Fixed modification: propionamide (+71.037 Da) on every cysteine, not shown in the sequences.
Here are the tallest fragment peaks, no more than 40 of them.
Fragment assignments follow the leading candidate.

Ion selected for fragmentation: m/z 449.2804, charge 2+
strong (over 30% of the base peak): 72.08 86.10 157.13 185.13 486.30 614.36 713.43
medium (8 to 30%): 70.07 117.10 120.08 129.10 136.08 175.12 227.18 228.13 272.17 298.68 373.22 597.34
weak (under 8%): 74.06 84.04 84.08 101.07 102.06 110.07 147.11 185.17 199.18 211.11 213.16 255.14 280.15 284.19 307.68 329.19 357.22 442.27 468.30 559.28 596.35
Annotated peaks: 175.12: y1+ +R, 272.17: y2+ +P, 373.22: y3+ +T, 486.30: y4+ +L, 614.36: y5+ +Q, 307.68: y5++, 713.43: y6+ +V, 357.22: y6++, 185.13: b2+ +AI, 284.19: b3+ +V, 255.14: y2-NH3+, 468.30: y4-H2O+, 596.35: y5-H2O+, 597.34: y5-NH3+, 298.68: y5-H2O++, 157.13: a2+, 185.17: IV-CO internal, 213.16: IV internal, 228.13: VQ internal, 70.07: immonium P, 72.08: immonium V, 74.06: immonium T, 84.04: immonium Q-NH3, 86.10: immonium L/I, 101.07: immonium Q
Peptide call: AIVQLTPR, 99%
Monoisotopic mass: 896.5444 Da; Error: +2.1 ppm; Intensity explained: 86%; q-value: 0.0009; Observed mass: 896.546 Da

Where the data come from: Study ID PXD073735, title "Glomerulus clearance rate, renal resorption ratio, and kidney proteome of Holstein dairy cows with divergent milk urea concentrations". Origin (species): Bos taurus. Experimental condition: strain: German Holstein; material: kidney cortex and medulla; medium: total mixed ration, 15% crude protein. Proteins were proteolysed with trypsin. Spectrometer: Q Exactive HF.